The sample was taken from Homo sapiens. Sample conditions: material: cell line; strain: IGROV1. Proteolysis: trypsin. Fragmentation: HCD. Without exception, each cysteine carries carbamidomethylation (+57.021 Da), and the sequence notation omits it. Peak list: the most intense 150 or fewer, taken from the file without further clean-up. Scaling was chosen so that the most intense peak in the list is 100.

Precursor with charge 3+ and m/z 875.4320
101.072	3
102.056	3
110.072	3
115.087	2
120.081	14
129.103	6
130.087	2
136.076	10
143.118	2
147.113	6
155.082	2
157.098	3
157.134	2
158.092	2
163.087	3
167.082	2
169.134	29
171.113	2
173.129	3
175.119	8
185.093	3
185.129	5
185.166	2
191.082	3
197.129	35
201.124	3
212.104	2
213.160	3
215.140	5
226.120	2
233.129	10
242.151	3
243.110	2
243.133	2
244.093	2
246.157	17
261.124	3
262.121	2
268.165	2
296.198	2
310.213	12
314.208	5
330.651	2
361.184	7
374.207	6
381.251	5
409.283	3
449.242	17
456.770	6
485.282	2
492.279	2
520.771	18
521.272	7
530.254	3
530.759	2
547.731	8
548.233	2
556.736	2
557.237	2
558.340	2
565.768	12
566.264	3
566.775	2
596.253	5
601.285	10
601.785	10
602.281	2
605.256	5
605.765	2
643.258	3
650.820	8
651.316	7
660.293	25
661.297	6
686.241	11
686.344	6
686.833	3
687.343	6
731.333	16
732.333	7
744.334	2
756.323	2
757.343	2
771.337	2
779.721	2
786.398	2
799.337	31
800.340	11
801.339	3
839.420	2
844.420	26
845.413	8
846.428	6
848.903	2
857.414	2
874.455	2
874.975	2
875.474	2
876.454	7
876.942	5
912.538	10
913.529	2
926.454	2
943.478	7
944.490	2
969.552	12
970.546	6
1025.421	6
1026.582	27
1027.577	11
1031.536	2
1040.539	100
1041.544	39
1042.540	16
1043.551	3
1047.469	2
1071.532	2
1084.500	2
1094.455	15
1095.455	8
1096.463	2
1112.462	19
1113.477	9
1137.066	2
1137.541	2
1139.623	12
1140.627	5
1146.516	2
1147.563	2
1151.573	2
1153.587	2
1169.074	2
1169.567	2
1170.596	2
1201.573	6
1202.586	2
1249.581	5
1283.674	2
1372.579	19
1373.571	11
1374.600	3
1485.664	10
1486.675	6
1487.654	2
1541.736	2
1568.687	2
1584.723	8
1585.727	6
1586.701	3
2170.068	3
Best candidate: (+43.01)-FNDEHIPESPYLVPVIAPSDDAR
Reliability: 99%
Modifications: carbamylation on the N-terminus | Formula: C117H174N30O39 | Monoisotopic mass: 2623.2554 Da | Share of listed intensity explained: 67% | Bond coverage: 17 of 22 | Order not shown by the fragments: N2-H5, P7-E8, S19-D20
Fragment assignments: 102.06 immonium E, 110.07 immonium H, 120.08 immonium F, 136.08 immonium Y, 157.10 int. SP-28, 157.13 int. IA-28, 158.09 y1-17, 163.09 a1, 167.08 int. SP-18, 169.13 int. VP-28, 175.12 y1, 185.09 int. SP, 185.13 int. IA, 185.17 int. LV-28, 191.08 b1, 197.13 int. VP, 213.16 int. LV, 233.13 int. PY-28, 246.16 y2, 261.12 int. PY, 296.20 int. VPV, 310.21 int. LVP, 330.65 y6^2, 361.18 y3, 374.21 int. PYL, 381.25 int. PVIA, 409.28 int. LVPV, 520.77 y10^2, 521.27 y10^2 M+1, 547.73 b9-18^2, 548.23 b9-18^2 M+1, 556.74 b9^2, 557.24 b9^2 M+1, 596.25 b10-18^2, 605.26 b10^2, 643.26 y6-17, 660.29 y6, 661.30 y6 M+1, 686.24 b5, 731.33 y7, 732.33 y7 M+1, 771.34 a6, 799.34 b6, 800.34 b6 M+1, 801.34 b6 M+2, 844.42 y8, 926.45 y9-17, 943.48 y9, 944.49 y9 M+1, 1025.42 b8, 1031.54 b18^2, 1040.54 y10, 1041.54 y10 M+1, 1042.54 y10 M+2, 1043.55 y10 M+3, 1094.46 b9-18, 1095.46 b9-18 M+1, 1096.46 b9-18 M+2, 1112.46 b9, 1139.62 y11, 1140.63 y11 M+1, 1151.57 y21-18^2, 1372.58 b11, 1373.57 b11 M+1, 1485.66 b12, 1486.68 b12 M+1, 1584.72 b13, 1585.73 b13 M+1